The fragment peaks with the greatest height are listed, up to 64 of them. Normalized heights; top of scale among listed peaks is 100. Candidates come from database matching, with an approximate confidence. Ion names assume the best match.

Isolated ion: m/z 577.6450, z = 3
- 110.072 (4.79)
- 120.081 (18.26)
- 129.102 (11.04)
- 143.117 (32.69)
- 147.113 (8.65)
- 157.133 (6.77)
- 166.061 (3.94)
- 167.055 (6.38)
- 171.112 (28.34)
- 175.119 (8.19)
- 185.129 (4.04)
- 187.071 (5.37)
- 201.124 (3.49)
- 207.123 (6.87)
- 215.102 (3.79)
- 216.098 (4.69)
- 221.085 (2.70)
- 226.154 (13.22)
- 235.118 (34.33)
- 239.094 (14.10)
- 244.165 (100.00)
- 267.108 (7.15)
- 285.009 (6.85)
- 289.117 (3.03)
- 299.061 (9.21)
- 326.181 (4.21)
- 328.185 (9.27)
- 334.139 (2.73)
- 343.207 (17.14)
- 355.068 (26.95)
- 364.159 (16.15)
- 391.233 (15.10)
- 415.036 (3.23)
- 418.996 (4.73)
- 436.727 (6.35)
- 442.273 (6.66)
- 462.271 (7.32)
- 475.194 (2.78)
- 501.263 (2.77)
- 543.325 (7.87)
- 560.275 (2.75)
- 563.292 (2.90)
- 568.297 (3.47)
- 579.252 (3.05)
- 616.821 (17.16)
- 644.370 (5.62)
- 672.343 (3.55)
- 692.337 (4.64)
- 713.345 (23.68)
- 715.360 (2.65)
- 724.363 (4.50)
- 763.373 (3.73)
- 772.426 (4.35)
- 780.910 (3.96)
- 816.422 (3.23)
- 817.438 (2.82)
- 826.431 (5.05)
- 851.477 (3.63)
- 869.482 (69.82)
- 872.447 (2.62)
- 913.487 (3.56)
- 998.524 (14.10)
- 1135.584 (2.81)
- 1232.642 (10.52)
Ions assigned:
mz,ion
175.119,y1+
343.207,y3+
442.273,y4+
543.325,y5+
644.370,y6+
772.426,y8+
869.482,y9+
998.524,y10+
1135.584,y11+
568.297,y11++
1232.642,y12+
616.821,y12++
724.363,y14++
780.910,y15++
816.422,y16++
171.112,b2+
326.181,y3-NH3+
851.477,y9-H2O+
672.343,y13-NH3++
715.360,y14-H2O++
143.117,a2+
364.159,internal PHE
110.072,immonium H
Interpretation: VALSQPHEPGATTVPAR
Certainty: confident, 99%
Other possibilities: none in contention
Mods: none
Molecular formula: C75H123N23O24
Theoretical neutral mass: 1729.9111 Da
Precursor mass error: +1.2 ppm
Share of listed intensity explained: 40%
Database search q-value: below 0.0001

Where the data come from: Proteins were proteolysed with trypsin. Instrument used: Q Exactive. Fragmentation used: HCD.